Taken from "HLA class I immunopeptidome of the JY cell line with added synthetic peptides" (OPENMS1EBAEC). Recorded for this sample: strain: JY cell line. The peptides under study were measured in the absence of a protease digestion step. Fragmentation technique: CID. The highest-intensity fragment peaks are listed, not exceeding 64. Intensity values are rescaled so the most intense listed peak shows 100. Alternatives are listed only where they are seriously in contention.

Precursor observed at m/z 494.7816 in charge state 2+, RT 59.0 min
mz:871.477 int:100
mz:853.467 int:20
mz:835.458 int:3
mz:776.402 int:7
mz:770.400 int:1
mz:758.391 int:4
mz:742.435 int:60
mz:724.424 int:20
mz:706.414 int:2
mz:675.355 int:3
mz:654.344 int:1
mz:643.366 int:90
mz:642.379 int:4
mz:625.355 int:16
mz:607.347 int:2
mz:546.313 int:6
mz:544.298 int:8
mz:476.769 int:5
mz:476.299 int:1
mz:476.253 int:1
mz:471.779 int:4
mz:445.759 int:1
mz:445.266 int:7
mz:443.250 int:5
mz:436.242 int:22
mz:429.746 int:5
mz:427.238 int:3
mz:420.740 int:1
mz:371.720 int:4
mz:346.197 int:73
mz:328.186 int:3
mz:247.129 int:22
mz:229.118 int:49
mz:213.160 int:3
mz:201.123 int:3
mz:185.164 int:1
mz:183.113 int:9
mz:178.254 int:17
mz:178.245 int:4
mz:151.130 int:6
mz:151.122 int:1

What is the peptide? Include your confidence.
VITETVVEV (99%)

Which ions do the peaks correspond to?
183.11 is internal TV-H2O | 185.16 is a2 | 201.12 is internal TV | 213.16 is b2 | 229.12 is y2-H2O | 247.13 is y2 | 328.19 is y3-H2O | 346.20 is y3 | 443.25 is b4 | 445.27 is y4 | 544.30 is b5 | 546.31 is y5 | 625.36 is b6-H2O | 643.37 is b6 | 675.36 is y6 | 724.42 is b7-H2O | 742.44 is b7 | 758.39 is y7-H2O | 776.40 is y7 | 853.47 is b8-H2O | 871.48 is b8